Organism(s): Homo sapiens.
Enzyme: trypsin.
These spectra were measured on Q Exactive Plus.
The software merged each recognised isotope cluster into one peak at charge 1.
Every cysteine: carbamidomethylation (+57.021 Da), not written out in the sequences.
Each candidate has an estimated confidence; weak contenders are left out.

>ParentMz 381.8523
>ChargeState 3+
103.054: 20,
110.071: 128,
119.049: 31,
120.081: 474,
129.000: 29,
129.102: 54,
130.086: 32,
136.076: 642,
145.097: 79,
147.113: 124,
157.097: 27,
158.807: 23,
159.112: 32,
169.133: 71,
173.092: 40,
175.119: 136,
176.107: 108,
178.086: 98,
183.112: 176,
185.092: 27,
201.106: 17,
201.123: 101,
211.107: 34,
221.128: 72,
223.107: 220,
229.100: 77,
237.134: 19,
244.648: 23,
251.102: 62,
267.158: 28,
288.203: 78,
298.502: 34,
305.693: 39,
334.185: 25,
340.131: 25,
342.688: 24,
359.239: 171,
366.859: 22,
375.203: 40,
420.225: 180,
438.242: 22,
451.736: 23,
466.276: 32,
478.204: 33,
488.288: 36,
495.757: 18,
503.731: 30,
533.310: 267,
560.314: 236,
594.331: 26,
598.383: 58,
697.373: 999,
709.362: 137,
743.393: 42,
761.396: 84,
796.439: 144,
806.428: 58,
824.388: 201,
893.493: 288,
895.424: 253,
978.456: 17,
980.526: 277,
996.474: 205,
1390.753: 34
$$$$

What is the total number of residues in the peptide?
The peptide is 9 residues long.

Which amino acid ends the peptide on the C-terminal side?
R (arginine).

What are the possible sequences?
{"FTADDQYKR": 0.99}

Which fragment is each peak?
120.081 (Imm-F) | 136.076 (Imm-Y) | 175.119 (y1) | 221.128 (a2) | 420.225 (internal-QYK) | 466.276 (y3) | 594.331 (y4) | 709.362 (y5) | 824.388 (y6) | 895.424 (y7) | 978.456 (y8-H2O) | 996.474 (y8)

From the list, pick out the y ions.
y1, y3, y4, y5, y6, y7 and y8.

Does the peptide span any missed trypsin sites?
Yes; the enzyme missed 1, after K8.